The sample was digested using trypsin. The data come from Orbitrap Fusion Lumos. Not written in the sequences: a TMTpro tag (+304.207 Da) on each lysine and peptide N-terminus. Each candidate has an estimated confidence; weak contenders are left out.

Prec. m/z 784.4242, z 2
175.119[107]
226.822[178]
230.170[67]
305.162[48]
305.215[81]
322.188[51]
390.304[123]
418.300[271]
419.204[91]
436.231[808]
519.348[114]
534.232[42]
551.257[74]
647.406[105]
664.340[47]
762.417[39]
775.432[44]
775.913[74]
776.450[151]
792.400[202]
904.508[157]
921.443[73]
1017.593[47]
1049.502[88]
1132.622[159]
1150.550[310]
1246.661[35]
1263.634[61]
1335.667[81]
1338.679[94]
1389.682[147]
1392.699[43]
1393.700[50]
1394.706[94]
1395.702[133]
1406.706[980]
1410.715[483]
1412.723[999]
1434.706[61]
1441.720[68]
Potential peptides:
- LTQEQLDNFR (99%)
Chemical formula: C62[13C]7H111N17[15N]2O22
Theoretical neutral mass: 1566.8327 Da
Precursor mass error: +0.8 ppm
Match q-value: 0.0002
Observed mass: 1566.834 Da
Fragment assignments:
y1 +R	175.119
y2 +F	322.188
y3 +N	436.231
y4 +D	551.257
y5 +L	664.340
y6 +Q	792.400
y7 +E	921.443
y8 +Q	1049.502
y9 +T	1150.550
b1 +L	418.300
b2 +T	519.348
b3 +Q	647.406
b4 +E	776.450
b5 +Q	904.508
b6 +L	1017.593
b7 +D	1132.622
b8 +N	1246.661
y2-NH3	305.162
y3-NH3	419.204
y4-NH3	534.232
a1	390.304
p-NH3 2+	775.913
cleaved tag	305.215